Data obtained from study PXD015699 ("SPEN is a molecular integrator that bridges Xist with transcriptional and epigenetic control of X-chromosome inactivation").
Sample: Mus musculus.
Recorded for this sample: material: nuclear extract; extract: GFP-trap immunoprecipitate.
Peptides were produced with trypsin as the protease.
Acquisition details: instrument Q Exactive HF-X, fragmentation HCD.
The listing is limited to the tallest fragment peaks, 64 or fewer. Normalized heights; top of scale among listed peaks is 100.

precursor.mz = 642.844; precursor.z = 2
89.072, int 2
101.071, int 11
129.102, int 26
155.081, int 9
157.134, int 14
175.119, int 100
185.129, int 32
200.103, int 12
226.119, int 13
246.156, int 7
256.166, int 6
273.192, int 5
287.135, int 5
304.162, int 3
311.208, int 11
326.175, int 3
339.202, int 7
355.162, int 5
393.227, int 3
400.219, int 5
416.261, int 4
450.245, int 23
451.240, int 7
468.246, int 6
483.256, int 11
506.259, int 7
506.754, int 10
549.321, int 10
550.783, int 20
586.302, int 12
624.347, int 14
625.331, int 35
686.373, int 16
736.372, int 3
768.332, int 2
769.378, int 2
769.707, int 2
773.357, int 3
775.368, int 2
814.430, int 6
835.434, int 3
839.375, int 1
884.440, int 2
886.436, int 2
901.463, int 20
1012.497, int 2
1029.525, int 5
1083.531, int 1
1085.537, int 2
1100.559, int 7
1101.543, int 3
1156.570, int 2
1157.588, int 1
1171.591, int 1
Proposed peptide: LAAQSQHVGFAR
P(correct): 99%
Mods: none; Share of listed intensity explained: 63%; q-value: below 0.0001; Source protein: Zinc finger MYM-type protein 4 (Zmym4, A2A791); Protein positions: 669-680; Taxon: Mus musculus; Residues whose order the peaks leave open: none
Identified fragments: imm(Q) at 101.071, a_2 at 157.134, y_1 at 175.119, b_2 at 185.129, int. AQ at 200.103, y_2 at 246.156, b_3 at 256.166, int. AQS at 287.135, y_3 at 393.227, y_4 at 450.245, y_8(2+) at 451.240, y_9-18(2+) at 506.259, y_9-17(2+) at 506.754, y_10(2+) at 550.783, y_11(2+) at 586.302, y_6 at 686.373, b_7 at 736.372, y_7 at 814.430, y_8-17 at 884.440, y_8 at 901.463, y_9-17 at 1012.497, y_9 at 1029.525, y_10-17 at 1083.531, y_10 at 1100.559, y_11 at 1171.591